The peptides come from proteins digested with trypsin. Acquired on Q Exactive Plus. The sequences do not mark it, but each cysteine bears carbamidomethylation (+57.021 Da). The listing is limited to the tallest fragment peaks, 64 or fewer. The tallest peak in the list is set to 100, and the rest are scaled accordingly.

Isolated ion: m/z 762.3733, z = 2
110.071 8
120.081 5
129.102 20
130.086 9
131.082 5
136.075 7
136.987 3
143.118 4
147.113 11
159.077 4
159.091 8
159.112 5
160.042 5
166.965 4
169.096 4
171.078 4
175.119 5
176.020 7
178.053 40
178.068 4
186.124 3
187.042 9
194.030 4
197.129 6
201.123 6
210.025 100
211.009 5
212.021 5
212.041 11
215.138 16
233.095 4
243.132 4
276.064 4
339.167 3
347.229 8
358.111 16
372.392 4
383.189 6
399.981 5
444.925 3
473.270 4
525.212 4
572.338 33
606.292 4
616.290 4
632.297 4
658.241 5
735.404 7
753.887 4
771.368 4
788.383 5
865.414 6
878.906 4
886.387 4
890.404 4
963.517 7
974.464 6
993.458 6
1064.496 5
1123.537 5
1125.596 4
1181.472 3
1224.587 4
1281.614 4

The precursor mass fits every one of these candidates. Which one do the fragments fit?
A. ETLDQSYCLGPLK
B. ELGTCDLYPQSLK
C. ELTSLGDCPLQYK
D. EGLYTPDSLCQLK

(B)

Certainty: almost certain
Ions assigned: 147.113 [y1] | 347.229 [y3] | 572.338 [y5] | 735.404 [y6] | 963.517 [y8] | 1123.537 [y9] | 1224.587 [y10] | 1281.614 [y11] | 243.132 [b2] | 129.102 [y1-H2O] | 130.086 [y1-NH3] | 632.297 [y11-H2O++] | 383.189 [b4-H2O] | 658.241 [b6-H2O] | 215.138 [a2] | 136.075 [Y immonium]